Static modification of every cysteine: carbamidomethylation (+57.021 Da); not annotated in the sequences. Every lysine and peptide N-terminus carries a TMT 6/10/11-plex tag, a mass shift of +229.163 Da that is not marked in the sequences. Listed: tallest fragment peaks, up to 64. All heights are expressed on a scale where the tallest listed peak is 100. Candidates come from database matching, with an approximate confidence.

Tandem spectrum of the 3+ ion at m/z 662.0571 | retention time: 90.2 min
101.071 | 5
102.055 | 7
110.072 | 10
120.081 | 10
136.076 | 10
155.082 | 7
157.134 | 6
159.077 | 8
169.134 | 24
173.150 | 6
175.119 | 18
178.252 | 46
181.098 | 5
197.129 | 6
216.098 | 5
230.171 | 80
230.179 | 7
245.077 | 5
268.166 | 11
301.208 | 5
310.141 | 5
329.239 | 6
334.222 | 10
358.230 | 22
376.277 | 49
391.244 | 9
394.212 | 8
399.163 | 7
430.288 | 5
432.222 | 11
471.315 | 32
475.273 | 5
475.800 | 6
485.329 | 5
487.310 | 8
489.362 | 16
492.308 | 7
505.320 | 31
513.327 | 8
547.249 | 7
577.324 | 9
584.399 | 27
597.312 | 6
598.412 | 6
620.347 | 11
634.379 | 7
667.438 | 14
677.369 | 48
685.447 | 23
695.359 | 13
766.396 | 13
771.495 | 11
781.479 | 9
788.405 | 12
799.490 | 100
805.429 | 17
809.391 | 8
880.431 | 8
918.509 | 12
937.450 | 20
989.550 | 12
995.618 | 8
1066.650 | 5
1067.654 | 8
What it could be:
- QLLTNPVAIQGDEK (confidence 99%)
Mass error: +4.4 ppm; Matched intensity: 64%; Bond coverage: 12 of 13; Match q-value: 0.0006; Taxon: Desulfitobacterium hafniense; Termini: one end was not made by the enzyme; Residues the ladder does not order: P6-V7
Assigned peaks:
- 101.071: Q immonium
- 102.055: E immonium
- 169.134: int(PV-CO)
- 197.129: int(PV)
- 216.098: int(TN)
- 230.171: intact tag
- 245.077: int(DE)
- 268.166: int(PVA)
- 358.230: b1
- 376.277: y1
- 394.212: y5-H2O²⁺
- 471.315: b2
- 487.310: y2-H2O
- 505.320: y2
- 584.399: b3
- 620.347: y3
- 667.438: b4-H2O
- 677.369: y4
- 685.447: b4
- 771.495: a5
- 781.479: b5-H2O
- 788.405: y5-NH3
- 799.490: b5
- 805.429: y5
- 918.509: y6
- 989.550: y7
- 995.618: b7
- 1066.650: b8

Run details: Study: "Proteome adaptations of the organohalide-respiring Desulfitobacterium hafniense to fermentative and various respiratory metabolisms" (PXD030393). Organism(s): Desulfitobacterium hafniense DCB-2. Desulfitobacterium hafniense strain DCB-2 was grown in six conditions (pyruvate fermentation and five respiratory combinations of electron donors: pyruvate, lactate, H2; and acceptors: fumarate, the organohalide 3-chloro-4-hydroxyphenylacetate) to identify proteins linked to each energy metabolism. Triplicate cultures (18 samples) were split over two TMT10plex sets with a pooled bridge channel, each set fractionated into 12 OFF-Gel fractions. Sample details: strain: DCB-2; material: cells; extract: OFF-Gel peptide fraction; fraction: 01. The digest was prepared with trypsin. Note that the data were acquired on Orbitrap Fusion Lumos with HCD fragmentation.